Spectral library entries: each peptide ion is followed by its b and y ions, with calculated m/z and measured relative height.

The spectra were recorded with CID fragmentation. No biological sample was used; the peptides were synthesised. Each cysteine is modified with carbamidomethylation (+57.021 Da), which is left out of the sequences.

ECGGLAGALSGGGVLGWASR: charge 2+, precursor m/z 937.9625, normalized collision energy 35
(262.151 3) y2 / (290.081 6) b2 / (333.188 167) y3 / (347.102 8) b3 / (404.123 16) b4 / (480.257 18) y10++ / (517.208 65) b5 / (519.267 169) y4 / (576.289 565) y5 / (580.315 42) y12++
(588.245 79) b6 / (644.344 18) y14++ / (645.266 70) b7 / (679.862 16) y15++ / (689.373 490) y6 / (716.303 154) b8 / (736.404 25) y16++ / (788.441 110) y7 / (793.426 104) y18++ / (829.387 275) b9
(845.463 380) y8 / (873.441 132) y19++ / (902.484 234) y9 / (916.419 218) b10 / (959.506 759) y10 / (973.441 84) b11 / (1030.462 63) b12 / (1046.538 1000) y11 / (1087.484 38) b13 / (1159.622 554) y12
(1186.552 168) b14 / (1230.659 189) y13 / (1287.680 673) y14 / (1299.636 297) b15 / (1356.658 96) b16 / (1358.718 392) y15 / (1471.802 40) y16 / (1528.823 9) y17 / (1542.737 133) b17 / (1585.844 65) y18
(1613.774 88) b18 / (1700.806 40) b19

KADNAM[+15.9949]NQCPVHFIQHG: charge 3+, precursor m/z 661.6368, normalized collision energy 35
(200.139 10) b2 / (213.098 109) y2 / (215.108 8) b4++ / (301.158 21) y5++ / (315.166 80) b3 / (324.145 68) b6++ / (341.157 91) y3 / (369.688 75) y6++ / (381.166 50) b7++ / (419.222 42) y7++
(429.209 32) b4 / (445.195 111) b8++ / (454.241 76) y4 / (467.748 141) y8++ / (500.246 69) b5 / (525.211 156) b9++ / (547.764 114) y9++ / (573.737 87) b10++ / (601.309 234) y5 / (623.271 68) b11++
(647.282 200) b6 / (668.814 17) y11++ / (691.801 156) b12++ / (738.368 222) y6 / (742.332 110) y12++ / (761.325 56) b7 / (777.851 70) y13++ / (821.877 143) b14++ / (834.872 133) y14++ / (837.437 82) y7
(885.906 1000) b15++ / (889.383 115) b8 / (892.386 152) y15++ / (927.904 433) y16++ / (934.489 369) y8 / (954.436 30) b16++ / (1049.414 71) b9 / (1094.520 58) y9 / (1146.467 2) b10 / (1222.579 6) y10
(1245.535 47) b11 / (1336.621 8) y11 / (1642.746 4) b14

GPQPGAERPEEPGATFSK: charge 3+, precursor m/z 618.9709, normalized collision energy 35
(191.110 1) y3++ / (234.145 1) y2 / (277.153 1) y5++ / (283.140 13) b3 / (305.663 1) y6++ / (354.190 12) y7++ / (380.193 3) b4 / (381.213 1) y3 / (397.201 2) b8++ / (437.214 1) b5
(482.261 2) y4 / (483.232 1) y9++ / (508.251 3) b6 / (510.249 2) b10++ / (531.759 4) y10++ / (553.298 1) y5 / (574.770 5) b11++ / (609.809 15) y11++ / (610.320 8) y6 / (623.297 1) b12++
(637.294 1) b7 / (674.331 23) y12++ / (707.372 14) y7 / (709.849 10) y13++ / (738.360 41) y14++ / (786.886 1000) y15++ / (793.395 1) b8 / (811.384 1) b16++ / (836.415 3) y8 / (850.916 50) y16++
(965.457 1) y9 / (1019.490 1) b10 / (1062.510 3) y10 / (1148.533 1) b11 / (1218.611 1) y11 / (1347.654 1) y12 / (1418.691 1) y13

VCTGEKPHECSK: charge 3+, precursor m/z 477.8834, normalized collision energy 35
(147.113 16) y1 / (234.145 5) y2 / (260.106 182) b2 / (262.113 10) y4++ / (361.154 32) b3 / (386.687 7) b7++ / (418.175 9) b4 / (443.216 78) y7++ / (455.216 36) b8++ / (536.248 208) y9++
(547.218 14) b5 / (586.772 1000) y10++ / (660.277 10) y5 / (666.787 283) y11++ / (675.313 7) b6 / (757.330 19) y6 / (885.425 10) y7

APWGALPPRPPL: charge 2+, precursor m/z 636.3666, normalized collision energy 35
(229.155 10) y2 / (326.207 37) y3 / (338.711 6) y6++ / (355.176 23) b3 / (395.253 2) y7++ / (412.198 35) b4 / (430.771 1) y8++ / (459.282 4) y9++ / (473.767 2) b9++ / (482.309 15) y4
(483.235 83) b5 / (522.293 7) b10++ / (552.322 45) y10++ / (570.819 46) b11++ / (579.361 50) y5 / (596.319 589) b6 / (600.848 44) y11++ / (676.414 1000) y6 / (693.372 16) b7 / (789.498 122) y7
(790.425 39) b8 / (860.535 32) y8 / (917.557 63) y9 / (946.526 50) b9 / (1043.578 4) b10 / (1103.636 24) y10 / (1140.631 1) b11